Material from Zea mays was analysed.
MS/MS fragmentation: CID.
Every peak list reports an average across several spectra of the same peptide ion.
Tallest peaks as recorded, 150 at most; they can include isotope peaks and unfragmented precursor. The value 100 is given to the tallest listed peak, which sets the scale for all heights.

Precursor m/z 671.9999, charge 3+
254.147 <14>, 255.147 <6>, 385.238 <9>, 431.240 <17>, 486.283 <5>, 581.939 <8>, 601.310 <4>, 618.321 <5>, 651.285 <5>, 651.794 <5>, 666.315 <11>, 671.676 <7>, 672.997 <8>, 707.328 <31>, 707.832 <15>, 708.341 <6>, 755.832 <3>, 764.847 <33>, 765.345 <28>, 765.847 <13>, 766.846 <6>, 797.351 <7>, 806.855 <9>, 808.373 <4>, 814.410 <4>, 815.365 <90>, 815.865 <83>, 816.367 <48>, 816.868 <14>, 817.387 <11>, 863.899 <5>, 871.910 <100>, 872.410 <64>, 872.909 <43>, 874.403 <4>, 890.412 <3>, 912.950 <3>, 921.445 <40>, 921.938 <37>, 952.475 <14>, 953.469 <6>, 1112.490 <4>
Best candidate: ATVITDLSTC[Carbamidomethyl]HPTWFHK
Match probability: 0.99
Modified residues: carbamidomethylation on C10
Monoisotopic mass: 2012.9778 Da
Residues whose order the peaks leave open: A1-T2, L7-T9, H11-W14, F15-K17
Explained peaks:
- 431.240: y3
- 952.475: y7
- 1112.490: y8
- 707.328: y11^2
- 764.847: y12^2
- 815.365: y13^2
- 871.910: y14^2
- 921.445: y15^2
- 385.238: b4
- 486.283: b5
- 601.310: b6
- 755.832: y12-18^2
- 806.855: y13-17^2
- 254.147: b3-18
- 666.315: parent-17^3
- 255.147: b3-18 iso1
- 707.832: y11^2 iso1
- 708.341: y11^2 iso2
- 765.345: y12^2 iso1
- 765.847: y12^2 iso2
- 815.865: y13^2 iso1
- 816.367: y13^2 iso2
- 816.868: y13^2 iso3
- 872.410: y14^2 iso1
- 872.909: y14^2 iso2
- 921.938: y15^2 iso1
- 953.469: y7 iso1